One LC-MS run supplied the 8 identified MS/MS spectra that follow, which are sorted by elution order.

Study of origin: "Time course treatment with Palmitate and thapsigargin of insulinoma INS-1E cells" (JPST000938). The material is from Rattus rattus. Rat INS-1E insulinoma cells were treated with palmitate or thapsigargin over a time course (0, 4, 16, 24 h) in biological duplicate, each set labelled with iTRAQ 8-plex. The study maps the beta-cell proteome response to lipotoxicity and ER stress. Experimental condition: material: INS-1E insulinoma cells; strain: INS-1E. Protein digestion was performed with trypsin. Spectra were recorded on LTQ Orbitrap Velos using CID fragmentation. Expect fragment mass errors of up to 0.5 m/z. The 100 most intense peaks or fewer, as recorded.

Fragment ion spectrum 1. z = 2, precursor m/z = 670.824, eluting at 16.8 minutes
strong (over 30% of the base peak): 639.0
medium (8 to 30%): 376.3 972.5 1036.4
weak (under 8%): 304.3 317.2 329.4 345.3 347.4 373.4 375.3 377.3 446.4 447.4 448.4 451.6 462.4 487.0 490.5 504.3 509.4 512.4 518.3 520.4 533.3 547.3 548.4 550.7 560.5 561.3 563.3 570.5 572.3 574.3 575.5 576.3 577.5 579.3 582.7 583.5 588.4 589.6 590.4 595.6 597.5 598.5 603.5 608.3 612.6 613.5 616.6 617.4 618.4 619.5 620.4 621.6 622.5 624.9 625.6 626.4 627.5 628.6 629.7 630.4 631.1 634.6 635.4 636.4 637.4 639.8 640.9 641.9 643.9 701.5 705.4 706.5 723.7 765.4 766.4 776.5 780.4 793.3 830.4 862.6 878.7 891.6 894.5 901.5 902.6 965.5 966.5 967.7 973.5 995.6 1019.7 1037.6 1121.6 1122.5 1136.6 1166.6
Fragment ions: 765.4: y_6+, 894.5: y_7+, 965.5: y_8+, 376.3: b_1+, 447.4: b_2+, 576.3: b_3+, 705.4: b_4+, 1037.6: b_7+, 1166.6: b_8+, 377.3: b_1+ 13C, 577.5: b_3+ 13C, 706.5: b_4+ 13C, 966.5: y_8+ 13C
Top candidate: (itraq8)-AAEEANM(ox)ER
ID confidence: 90%
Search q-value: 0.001
Observed mass: 1339.633 Da

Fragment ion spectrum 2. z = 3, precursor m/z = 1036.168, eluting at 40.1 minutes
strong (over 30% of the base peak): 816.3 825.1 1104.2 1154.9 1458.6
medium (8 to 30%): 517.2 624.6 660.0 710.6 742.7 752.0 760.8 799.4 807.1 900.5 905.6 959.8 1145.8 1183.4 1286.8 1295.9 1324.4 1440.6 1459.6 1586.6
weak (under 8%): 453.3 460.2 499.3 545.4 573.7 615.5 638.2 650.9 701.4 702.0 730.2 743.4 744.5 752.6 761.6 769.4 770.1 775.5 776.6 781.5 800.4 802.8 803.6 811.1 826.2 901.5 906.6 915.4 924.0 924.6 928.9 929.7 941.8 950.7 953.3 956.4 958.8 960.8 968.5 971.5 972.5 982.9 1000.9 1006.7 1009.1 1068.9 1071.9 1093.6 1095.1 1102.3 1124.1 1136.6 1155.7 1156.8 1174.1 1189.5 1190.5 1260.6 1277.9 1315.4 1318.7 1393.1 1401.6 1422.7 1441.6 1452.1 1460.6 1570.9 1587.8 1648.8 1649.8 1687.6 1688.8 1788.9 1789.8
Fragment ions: 460.2: y_5+, 517.2: y_6+, 799.4: y_9+, 900.5: y_10+, 971.5: y_11+, 1189.5: y_13+, 1260.6: y_14+, 1458.6: y_16+, 1586.6: y_17+, 1788.9: y_19+, 776.6: b_4+, 905.6: b_5+, 453.3: b_5++, 545.4: b_7++, 624.6: b_9++, 1318.7: b_10+, 660.0: b_10++, 710.6: b_11++, 760.8: b_12++, 1648.8: b_13+, 825.1: b_13++, 924.0: b_15++, 959.8: b_16++, 1104.2: b_19++, 1154.9: b_20++, 1183.4: b_21++, 1295.9: b_23++, 1324.4: b_24++, 499.3: y_6-H2O+, 781.5: y_9-H2O+, 1440.6: y_16-H2O+, 752.0: b_12-H2O++, 1145.8: b_20-H2O++, 1286.8: b_23-H2O++, 800.4: y_9+ 13C, 901.5: y_10+ 13C, 906.6: b_5+ 13C, 972.5: y_11+ 13C, 1190.5: y_13+ 13C, 1441.6: y_16-H2O+ 13C, 1459.6: y_16+ 13C, 1587.8: y_17+ 13C, 1649.8: b_13+ 13C, 1789.8: y_19+ 13C
Top candidate: (itraq8)-SRVEEPSGTATTQPTAM(ox)AATGPQGPGTGE
ID confidence: 99%
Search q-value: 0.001
Protein match: Forkhead box protein K1 (Foxk1, D3ZU55)
Observed mass: 3105.482 Da

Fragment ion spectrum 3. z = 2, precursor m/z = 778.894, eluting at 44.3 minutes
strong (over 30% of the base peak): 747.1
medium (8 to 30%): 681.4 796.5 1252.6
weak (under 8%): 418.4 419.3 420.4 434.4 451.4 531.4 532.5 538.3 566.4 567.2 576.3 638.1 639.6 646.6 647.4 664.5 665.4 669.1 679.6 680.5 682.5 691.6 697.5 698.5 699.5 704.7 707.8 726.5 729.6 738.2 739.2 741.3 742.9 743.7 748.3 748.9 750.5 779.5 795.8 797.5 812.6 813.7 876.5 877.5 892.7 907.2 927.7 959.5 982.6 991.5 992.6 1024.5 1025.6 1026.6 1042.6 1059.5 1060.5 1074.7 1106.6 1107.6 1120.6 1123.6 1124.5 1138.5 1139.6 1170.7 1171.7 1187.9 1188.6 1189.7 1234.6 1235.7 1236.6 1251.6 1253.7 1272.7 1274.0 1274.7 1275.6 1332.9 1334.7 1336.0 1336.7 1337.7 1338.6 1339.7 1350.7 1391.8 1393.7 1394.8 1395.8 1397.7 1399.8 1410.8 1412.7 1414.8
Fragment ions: 451.4: y_1+, 876.5: y_4+, 991.5: y_5+, 1138.5: y_6+, 419.3: b_1+, 681.4: b_3+, 796.5: b_4+, 538.3: a_2+, 420.4: b_1+ 13C, 682.5: b_3+ 13C, 797.5: b_4+ 13C, 877.5: y_4+ 13C, 992.6: y_5+ 13C, 1139.6: y_6+ 13C
Top candidate: (itraq8)-NFDDYM(ox)K(itraq8)
ID confidence: 90%
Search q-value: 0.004
Observed mass: 1555.773 Da

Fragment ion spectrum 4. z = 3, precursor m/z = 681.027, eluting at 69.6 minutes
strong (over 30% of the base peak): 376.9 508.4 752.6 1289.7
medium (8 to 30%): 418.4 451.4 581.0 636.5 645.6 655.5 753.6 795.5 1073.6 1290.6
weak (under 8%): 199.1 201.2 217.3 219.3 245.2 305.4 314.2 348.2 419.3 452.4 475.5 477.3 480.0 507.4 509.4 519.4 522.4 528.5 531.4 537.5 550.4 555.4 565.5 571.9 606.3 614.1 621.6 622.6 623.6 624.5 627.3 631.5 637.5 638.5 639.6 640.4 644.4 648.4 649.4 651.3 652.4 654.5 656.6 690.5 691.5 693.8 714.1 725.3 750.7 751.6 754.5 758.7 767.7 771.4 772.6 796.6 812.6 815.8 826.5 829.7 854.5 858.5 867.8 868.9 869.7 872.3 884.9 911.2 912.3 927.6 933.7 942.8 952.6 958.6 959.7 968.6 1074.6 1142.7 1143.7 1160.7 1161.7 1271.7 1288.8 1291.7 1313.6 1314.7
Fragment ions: 451.4: y_1+, 508.4: y_2+, 655.5: y_3+, 752.6: y_4+, 376.9: y_4++, 968.6: y_6+, 418.4: b_1+, 519.4: b_2+, 795.5: b_4+, 958.6: b_5+, 1073.6: b_6+, 537.5: b_6++, 1160.7: b_7+, 581.0: b_7++, 1289.7: b_8+, 645.6: b_8++, 1142.7: b_7-H2O+, 1271.7: b_8-H2O+, 636.5: b_8-H2O++, 419.3: b_1+ 13C, 452.4: y_1+ 13C, 509.4: y_2+ 13C, 656.6: y_3+ 13C, 753.6: y_4+ 13C, 796.6: b_4+ 13C, 959.7: b_5+ 13C, 1074.6: b_6+ 13C, 1143.7: b_7-H2O+ 13C, 1161.7: b_7+ 13C, 1290.6: b_8+ 13C
Top candidate: (itraq8)-LTFEYDSEPFGK(itraq8)
ID confidence: 99%
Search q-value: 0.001
Protein match: Cryptochrome-2 (Cry2, Q923I8)
Observed mass: 2040.059 Da

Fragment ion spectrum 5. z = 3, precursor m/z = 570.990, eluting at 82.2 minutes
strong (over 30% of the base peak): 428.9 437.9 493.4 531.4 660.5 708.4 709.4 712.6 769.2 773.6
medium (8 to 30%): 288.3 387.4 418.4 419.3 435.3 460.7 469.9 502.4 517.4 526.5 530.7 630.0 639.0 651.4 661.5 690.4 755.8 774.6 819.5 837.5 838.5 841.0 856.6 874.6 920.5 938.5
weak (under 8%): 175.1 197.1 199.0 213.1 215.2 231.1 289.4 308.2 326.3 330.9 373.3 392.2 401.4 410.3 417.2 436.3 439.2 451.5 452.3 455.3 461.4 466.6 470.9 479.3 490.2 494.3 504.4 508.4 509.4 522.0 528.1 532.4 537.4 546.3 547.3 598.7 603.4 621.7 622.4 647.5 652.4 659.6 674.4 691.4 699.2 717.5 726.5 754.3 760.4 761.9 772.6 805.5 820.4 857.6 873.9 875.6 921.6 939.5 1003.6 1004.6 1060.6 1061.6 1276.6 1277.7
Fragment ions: 288.3: y_2+, 435.3: y_3+, 651.4: y_5+, 326.3: y_5++, 708.4: y_6+, 837.5: y_7+, 938.5: y_8+, 469.9: y_8++, 526.5: y_9++, 418.4: b_1+, 660.5: b_3+, 773.6: b_4+, 387.4: b_4++, 874.6: b_5+, 437.9: b_5++, 1003.6: b_6+, 502.4: b_6++, 530.7: b_7++, 712.6: b_10++, 769.2: b_11++, 690.4: y_6-H2O+, 819.5: y_7-H2O+, 920.5: y_8-H2O+, 517.4: y_9-H2O++, 856.6: b_5-H2O+, 493.4: b_6-H2O++, 630.0: b_9-H2O++, 436.3: y_3+ 13C, 652.4: y_5+ 13C, 661.5: b_3+ 13C, 709.4: y_6+ 13C, 774.6: b_4+ 13C, 838.5: y_7+ 13C, 857.6: b_5-H2O+ 13C, 875.6: b_5+ 13C, 921.6: y_8-H2O+ 13C, 939.5: y_8+ 13C, 1004.6: b_6+ 13C
Top candidate: (itraq8)-LLEITEGSEFLR
ID confidence: 99%
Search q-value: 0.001
Protein match: Iron-sulfur cluster assembly 2 homolog, mitochondrial (Isca2, A0A8I5ZSL2)
Observed mass: 1709.948 Da

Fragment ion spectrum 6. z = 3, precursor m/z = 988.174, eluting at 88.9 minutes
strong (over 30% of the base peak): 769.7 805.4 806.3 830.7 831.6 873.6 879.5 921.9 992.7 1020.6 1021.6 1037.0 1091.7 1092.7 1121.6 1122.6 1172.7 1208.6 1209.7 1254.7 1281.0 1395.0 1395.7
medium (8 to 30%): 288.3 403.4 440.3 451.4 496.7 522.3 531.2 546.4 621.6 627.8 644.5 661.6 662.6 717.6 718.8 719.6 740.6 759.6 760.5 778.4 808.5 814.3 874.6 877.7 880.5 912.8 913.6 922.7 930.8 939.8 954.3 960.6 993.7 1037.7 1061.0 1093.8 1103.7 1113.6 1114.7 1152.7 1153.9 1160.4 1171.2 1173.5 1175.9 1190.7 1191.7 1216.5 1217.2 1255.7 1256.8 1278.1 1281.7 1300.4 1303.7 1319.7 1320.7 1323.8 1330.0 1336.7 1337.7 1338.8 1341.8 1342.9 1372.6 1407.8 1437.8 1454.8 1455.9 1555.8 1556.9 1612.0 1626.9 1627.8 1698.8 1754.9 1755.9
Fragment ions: 288.3: y_2+, 403.4: y_3+, 531.2: y_4+, 644.5: y_5+, 759.6: y_6+, 873.6: y_7+, 1020.6: y_8+, 1121.6: y_9+, 1208.6: y_10+, 1336.7: y_11+, 1407.8: y_12+, 808.5: b_5+, 879.5: b_6+, 992.7: b_7+, 1091.7: b_8+, 1254.7: b_9+, 1341.8: b_10+, 1454.8: b_11+, 1626.9: b_13+, 814.3: b_13++, 1754.9: b_14+, 921.9: b_15++, 1160.4: b_19++, 1281.0: b_21++, 1395.0: b_23++, 1190.7: y_10-H2O+, 1319.7: y_11-NH3+, 1323.8: b_10-H2O+, 1437.8: b_11-NH3+, 769.7: b_12-H2O++, 874.6: y_7+ 13C, 880.5: b_6+ 13C, 993.7: b_7+ 13C, 1021.6: y_8+ 13C, 1092.7: b_8+ 13C, 1209.7: y_10+ 13C, 1255.7: b_9+ 13C, 1337.7: y_11+ 13C, 1342.9: b_10+ 13C, 1455.9: b_11+ 13C, 1627.8: b_13+ 13C, 1755.9: b_14+ 13C
Top candidate: (itraq8)-NGQGFALVYSITAQSTFNDLQDLR
ID confidence: 99%
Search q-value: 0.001
Observed mass: 2961.500 Da

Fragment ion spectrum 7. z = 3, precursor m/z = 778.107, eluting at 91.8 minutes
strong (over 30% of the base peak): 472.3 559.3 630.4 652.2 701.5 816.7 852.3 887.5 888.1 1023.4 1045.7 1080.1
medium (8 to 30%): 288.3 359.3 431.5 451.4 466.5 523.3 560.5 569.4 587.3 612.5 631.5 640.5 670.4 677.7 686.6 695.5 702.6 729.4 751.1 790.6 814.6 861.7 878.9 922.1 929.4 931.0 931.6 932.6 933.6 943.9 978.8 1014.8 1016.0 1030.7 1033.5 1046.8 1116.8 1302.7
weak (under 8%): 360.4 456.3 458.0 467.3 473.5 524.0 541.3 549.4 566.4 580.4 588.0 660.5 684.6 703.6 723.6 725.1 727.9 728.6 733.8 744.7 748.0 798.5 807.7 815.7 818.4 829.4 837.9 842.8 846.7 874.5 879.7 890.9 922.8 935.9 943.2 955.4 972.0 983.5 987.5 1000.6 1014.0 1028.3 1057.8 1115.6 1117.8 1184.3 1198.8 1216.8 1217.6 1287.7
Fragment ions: 288.3: y_2+, 359.3: y_3+, 472.3: y_4+, 559.3: y_5+, 630.4: y_6+, 701.5: y_7+, 814.6: y_8+, 1030.7: y_10+, 580.4: y_11++, 1216.8: y_12+, 1287.7: y_13+, 790.6: b_5+, 861.7: b_6+, 1045.7: b_8+, 1116.8: b_9+, 587.3: b_10++, 1302.7: b_11+, 652.2: b_11++, 695.5: b_12++, 816.7: b_14++, 852.3: b_15++, 887.5: b_16++, 931.0: b_17++, 1023.4: b_19++, 612.5: y_6-H2O+, 686.6: b_12-H2O++, 751.1: b_13-H2O++, 922.1: b_17-H2O++, 978.8: b_18-H2O++, 360.4: y_3+ 13C, 473.5: y_4+ 13C, 631.5: y_6+ 13C, 702.6: y_7+ 13C, 815.7: y_8+ 13C, 1046.8: b_8+ 13C, 1117.8: b_9+ 13C
Top candidate: (itraq8)-TAAELAAIAGESELAASLALR
ID confidence: 99%
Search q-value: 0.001
Protein match: Gem-associated protein 5 (Gemin5, D3ZGD0)
Observed mass: 2331.299 Da

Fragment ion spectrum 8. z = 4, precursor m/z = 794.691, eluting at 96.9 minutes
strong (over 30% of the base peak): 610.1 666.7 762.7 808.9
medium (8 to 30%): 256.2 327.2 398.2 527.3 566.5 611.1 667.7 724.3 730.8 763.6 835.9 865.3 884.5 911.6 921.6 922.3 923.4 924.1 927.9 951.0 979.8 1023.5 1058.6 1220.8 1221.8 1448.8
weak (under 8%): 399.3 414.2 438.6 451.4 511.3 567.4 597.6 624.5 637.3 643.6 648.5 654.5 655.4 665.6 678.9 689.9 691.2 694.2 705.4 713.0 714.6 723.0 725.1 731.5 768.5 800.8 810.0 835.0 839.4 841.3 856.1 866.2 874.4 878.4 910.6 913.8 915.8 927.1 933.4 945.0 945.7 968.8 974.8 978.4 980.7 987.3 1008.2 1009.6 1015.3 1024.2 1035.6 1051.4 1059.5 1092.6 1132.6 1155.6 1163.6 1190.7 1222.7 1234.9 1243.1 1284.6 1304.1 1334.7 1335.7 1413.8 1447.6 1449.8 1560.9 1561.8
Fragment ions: 451.4: y_1+, 566.5: y_7++, 610.1: y_8++, 666.7: y_9++, 723.0: y_10++, 865.3: y_13++, 921.6: y_14++, 256.2: b_3+, 327.2: b_4+, 398.2: b_5+, 527.3: b_6+, 911.6: b_9+, 1058.6: b_10+, 1334.7: b_12+, 1447.6: b_13+, 724.3: b_13++, 1560.9: b_14+, 923.4: b_17++, 979.8: b_18++, 1023.5: b_19++, 637.3: b_7-H2O+, 399.3: b_5+ 13C, 1059.5: b_10+ 13C, 1335.7: b_12+ 13C, 1561.8: b_14+ 13C
Top candidate: (ac)-AAAAAEQQQFYLLLGNLLSPDNVVRK(itraq8)
ID confidence: 99%
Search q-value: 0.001
Protein match: Importin 5 (Ipo5, A0ABK0LAL4)
Observed mass: 3174.735 Da